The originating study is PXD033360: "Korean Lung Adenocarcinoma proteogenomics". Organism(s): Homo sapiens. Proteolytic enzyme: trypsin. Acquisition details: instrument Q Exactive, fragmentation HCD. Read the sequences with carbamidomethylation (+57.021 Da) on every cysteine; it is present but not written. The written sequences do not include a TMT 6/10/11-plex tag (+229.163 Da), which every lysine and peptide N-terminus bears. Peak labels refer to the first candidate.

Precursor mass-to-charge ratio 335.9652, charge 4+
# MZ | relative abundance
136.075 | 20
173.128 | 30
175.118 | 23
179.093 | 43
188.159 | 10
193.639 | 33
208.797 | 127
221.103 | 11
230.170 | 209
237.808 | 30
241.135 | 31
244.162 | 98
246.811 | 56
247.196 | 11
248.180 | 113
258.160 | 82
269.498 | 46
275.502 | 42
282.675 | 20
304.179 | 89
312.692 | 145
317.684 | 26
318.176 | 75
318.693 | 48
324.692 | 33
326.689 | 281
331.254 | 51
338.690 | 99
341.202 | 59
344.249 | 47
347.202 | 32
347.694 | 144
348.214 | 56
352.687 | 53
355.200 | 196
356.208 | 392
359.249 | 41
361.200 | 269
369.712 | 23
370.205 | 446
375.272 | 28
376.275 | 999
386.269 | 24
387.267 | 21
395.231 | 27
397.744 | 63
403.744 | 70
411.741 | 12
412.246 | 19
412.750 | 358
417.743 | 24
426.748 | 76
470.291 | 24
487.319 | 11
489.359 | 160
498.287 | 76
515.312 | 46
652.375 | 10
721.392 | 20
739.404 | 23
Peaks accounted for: 376.275 y1 | 489.359 y2 | 386.269 b1 | 193.639 b1++ | 515.312 b2 | 258.160 b2++ | 652.375 b3 | 326.689 b3++ | 739.404 b4 | 370.205 b4++ | 426.748 b5++ | 359.249 y1-NH3 | 498.287 b2-NH3 | 317.684 b3-H2O++ | 318.176 b3-NH3++ | 721.392 b4-H2O | 361.200 b4-H2O++ | 417.743 b5-H2O++ | 487.319 a2 | 230.170 cleaved tag
Candidate: REHSLIK, probability 99%
Modifications: only the fixed ones
Molecular formula: C54[13C]8H107N15[15N]2O15
Order not fixed by the main ion series: none